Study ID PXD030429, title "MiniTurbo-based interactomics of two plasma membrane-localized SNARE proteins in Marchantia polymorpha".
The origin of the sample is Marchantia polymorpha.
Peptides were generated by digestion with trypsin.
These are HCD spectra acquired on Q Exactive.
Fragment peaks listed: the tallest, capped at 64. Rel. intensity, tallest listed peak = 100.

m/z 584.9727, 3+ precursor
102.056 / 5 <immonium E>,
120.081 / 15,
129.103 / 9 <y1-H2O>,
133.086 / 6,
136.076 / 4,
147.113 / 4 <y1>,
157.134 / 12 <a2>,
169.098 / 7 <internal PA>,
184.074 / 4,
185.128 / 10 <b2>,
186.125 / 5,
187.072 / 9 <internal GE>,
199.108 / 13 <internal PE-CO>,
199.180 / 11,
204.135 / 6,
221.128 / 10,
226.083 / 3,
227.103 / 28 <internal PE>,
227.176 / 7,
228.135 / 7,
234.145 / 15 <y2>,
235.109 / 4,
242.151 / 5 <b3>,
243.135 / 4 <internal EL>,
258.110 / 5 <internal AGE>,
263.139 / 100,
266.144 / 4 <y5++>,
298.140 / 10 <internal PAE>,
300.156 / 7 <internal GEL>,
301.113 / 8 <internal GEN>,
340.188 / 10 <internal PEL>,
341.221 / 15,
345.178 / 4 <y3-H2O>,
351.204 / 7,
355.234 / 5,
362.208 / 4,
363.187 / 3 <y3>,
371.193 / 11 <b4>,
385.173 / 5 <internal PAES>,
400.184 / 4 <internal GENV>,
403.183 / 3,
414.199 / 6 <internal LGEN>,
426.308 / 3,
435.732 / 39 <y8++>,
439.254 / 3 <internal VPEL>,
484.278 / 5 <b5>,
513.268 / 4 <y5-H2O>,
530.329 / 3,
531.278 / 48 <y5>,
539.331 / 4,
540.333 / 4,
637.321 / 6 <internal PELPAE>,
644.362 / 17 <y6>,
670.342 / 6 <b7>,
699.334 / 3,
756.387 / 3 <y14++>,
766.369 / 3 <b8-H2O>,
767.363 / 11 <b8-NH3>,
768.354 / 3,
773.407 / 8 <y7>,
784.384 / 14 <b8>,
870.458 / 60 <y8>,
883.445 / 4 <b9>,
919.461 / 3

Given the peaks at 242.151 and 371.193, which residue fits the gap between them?
The residue mass of glutamate (E) is 129.043, which matches the gap of 129.042.

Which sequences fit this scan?
1. LAGELGENVPELPAESK	confident